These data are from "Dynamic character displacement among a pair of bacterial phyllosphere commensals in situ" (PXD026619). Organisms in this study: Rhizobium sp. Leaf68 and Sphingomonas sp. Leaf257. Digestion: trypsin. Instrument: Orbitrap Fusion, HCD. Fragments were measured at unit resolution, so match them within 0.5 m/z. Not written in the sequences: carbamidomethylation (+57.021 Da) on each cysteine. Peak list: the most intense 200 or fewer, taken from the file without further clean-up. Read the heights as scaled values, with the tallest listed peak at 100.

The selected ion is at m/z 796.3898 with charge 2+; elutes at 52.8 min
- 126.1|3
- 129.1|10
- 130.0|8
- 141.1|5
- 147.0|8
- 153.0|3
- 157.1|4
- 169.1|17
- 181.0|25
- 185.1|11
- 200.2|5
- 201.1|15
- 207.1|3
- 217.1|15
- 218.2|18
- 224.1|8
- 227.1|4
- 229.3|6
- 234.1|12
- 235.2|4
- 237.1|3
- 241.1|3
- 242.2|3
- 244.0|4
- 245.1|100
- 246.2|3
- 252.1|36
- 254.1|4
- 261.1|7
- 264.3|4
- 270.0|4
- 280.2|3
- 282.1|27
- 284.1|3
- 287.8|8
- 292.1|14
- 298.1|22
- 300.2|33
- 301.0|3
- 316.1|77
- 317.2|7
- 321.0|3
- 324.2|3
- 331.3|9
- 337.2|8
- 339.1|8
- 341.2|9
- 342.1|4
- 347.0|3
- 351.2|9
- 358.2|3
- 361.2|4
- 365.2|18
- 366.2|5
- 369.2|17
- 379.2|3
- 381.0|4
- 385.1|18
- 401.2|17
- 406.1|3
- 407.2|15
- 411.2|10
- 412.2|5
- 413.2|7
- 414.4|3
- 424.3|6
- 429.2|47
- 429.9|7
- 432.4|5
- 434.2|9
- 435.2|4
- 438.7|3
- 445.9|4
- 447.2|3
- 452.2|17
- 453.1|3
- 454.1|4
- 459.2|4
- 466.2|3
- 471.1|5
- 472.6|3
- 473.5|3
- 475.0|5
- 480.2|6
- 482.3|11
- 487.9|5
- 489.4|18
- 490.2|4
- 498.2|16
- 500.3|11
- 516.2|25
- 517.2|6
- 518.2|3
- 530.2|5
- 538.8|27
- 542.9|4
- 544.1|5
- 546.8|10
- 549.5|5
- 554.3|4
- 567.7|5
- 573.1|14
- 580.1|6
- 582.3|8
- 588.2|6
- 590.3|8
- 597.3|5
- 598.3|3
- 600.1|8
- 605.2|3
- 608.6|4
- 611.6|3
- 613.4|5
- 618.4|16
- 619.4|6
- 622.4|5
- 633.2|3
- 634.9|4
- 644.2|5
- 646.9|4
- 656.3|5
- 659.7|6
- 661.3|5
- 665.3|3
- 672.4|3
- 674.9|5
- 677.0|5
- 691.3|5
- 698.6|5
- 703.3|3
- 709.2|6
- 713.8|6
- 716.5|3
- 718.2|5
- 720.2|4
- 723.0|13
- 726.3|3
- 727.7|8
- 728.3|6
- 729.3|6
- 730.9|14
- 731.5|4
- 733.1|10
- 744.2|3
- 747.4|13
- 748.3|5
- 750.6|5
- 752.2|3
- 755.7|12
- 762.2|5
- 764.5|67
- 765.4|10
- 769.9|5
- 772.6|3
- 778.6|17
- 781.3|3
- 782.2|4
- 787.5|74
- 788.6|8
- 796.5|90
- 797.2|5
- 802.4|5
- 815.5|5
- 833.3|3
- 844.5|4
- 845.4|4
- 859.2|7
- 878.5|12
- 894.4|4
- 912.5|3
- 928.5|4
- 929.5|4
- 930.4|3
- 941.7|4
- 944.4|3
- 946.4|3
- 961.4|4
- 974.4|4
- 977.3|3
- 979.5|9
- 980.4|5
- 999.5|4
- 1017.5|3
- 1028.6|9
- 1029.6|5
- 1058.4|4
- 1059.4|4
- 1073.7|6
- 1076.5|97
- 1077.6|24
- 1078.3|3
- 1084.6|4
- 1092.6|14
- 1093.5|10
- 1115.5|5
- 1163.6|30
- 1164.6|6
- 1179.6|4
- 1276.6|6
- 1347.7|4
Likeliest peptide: M[Oxidation]PALSPTMEEGTLAK
Reliability: 99%
Chemical formula: C67H114N16O24S2
Monoisotopic mass: 1590.7633 Da
Mass error: +1.1 ppm
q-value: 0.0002
Measured neutral mass: 1590.765 Da
Peak identities: 129.1: y1-H2O; 147.0: y1; 201.1: y2-NH3; 217.1: a2; 218.2: y2; 227.1: b2-H2O; 245.1: b2; 298.1: b3-H2O; 316.1: b3; 331.3: y3; 401.2: a4; 411.2: b4-H2O; 429.2: b4; 432.4: y4; 489.4: y5; 498.2: b5-H2O; 516.2: b5; 517.2: b5 iso1; 538.8: y10 2+; 582.3: y11 2+; 613.4: b6; 618.4: y6; 619.4: y6 iso1; 723.0: y14 2+; 747.4: y7; 748.3: y7 iso1; 787.5: p-H2O 2+; 878.5: y8; 961.4: y9-H2O; 974.4: b9; 979.5: y9; 980.4: y9 iso1; 1076.5: y10; 1077.6: y10 iso1; 1163.6: y11; 1164.6: y11 iso1; 1276.6: y12; 1347.7: y13